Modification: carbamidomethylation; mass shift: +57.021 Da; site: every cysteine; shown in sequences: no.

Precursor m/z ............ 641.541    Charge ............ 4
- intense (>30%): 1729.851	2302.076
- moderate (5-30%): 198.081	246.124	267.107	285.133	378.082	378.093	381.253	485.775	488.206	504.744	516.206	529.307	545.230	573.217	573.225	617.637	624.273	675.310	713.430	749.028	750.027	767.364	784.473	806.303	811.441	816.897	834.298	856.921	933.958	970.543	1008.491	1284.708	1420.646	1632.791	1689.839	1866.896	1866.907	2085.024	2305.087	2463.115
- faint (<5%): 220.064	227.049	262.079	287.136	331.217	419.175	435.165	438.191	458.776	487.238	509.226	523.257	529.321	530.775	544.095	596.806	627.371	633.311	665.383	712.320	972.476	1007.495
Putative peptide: TCGCAFHPVLACEACGQVVDRR
Assignment confidence: 0.99
Elemental formula: C104H167N35O33S4 | Calculated monoisotopic mass: 2562.1348 Da | Backbone bonds with an ion: 12 of 21 | Protein: MarR-family transcriptional regulator (CCNA_00939, A0A0H3C601) | Residues: 119-140 | Organism: Caulobacter vibrioides | Neutral mass: 2562.135 Da | Order not shown by the fragments: T1-C2, C12-E13, A14-D20
Peak annotations:
331.22	y2
530.78	y9++
675.31	y11++
1420.65	y12
767.36	y13++
1632.79	y14
816.90	y14++
1729.85	y15
1866.91	y16
933.96	y16++
1007.50	y17++
2085.02	y18
749.03	y19+++
2302.08	y20
834.30	b7
811.44	y7-H2O
972.48	y8-NH3
856.92	y15-NH3++
285.13	FH internal
378.09	CGC internal
381.25	PVLA internal
516.21	CAFH internal

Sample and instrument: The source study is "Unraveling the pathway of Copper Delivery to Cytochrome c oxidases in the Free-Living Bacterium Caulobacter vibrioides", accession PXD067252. The material is from Caulobacter vibrioides NA1000. Recorded for this sample: strain: NA1000; material: whole cells. Proteolysis was carried out with trypsin. The instrument used was timsTOF Pro.